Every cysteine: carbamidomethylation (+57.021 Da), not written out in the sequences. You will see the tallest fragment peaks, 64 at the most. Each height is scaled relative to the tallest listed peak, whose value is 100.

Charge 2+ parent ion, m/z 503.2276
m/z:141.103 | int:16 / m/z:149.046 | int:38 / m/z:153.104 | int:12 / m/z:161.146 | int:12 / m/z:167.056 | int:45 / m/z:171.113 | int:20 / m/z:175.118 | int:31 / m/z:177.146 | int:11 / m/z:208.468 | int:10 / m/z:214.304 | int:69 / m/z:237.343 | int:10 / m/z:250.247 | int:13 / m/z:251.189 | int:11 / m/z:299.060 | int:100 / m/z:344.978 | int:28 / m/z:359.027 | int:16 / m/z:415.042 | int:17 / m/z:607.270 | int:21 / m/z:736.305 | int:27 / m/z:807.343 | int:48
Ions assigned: y(1) = 175.118, y(5) = 607.270, y(6) = 736.305, y(7) = 807.343, a(2) = 171.113
What it could be:
* TPAESDTER	99%
Theoretical neutral mass: 1004.4411 Da
Mass error: -0.4 ppm
Intensity explained: 26%
Species: Mycobacterium tuberculosis
Precursor neutral mass: 1004.441 Da

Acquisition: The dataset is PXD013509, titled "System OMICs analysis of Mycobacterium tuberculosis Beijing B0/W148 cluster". Derived from Mycobacterium tuberculosis. Recorded for this sample: material: cells; medium: Middlebrook 7H9 with OADC; extract: whole-cell lysate, in-gel trypsin digest. Peptides were generated by digestion with trypsin. Instrument of acquisition: Q Exactive.